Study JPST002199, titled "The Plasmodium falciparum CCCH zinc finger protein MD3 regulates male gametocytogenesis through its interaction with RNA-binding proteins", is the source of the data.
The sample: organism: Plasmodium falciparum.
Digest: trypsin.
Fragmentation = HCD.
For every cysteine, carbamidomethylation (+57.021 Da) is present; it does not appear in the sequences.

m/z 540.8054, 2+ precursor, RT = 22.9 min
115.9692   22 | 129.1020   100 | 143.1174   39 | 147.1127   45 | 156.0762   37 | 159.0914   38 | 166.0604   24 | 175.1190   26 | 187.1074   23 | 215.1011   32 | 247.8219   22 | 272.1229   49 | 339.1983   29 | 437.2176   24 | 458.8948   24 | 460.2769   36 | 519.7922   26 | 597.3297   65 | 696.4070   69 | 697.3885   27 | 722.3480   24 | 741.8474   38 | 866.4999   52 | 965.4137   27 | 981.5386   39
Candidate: VDGIVHEALK
Confidence in the match: 0.99
Mods: none; Calculated monoisotopic mass: 1079.5975 Da; Mass error: -1.2 ppm; Share of listed intensity explained: 54%; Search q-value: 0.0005
Ion assignments: {"y1-H2O": 129.1020, "y1": 147.1127, "a2": 187.1074, "b2": 215.1011, "b3": 272.1229, "y4": 460.2769, "y5": 597.3297, "y6": 696.4070, "y8": 866.4999, "y9": 981.5386}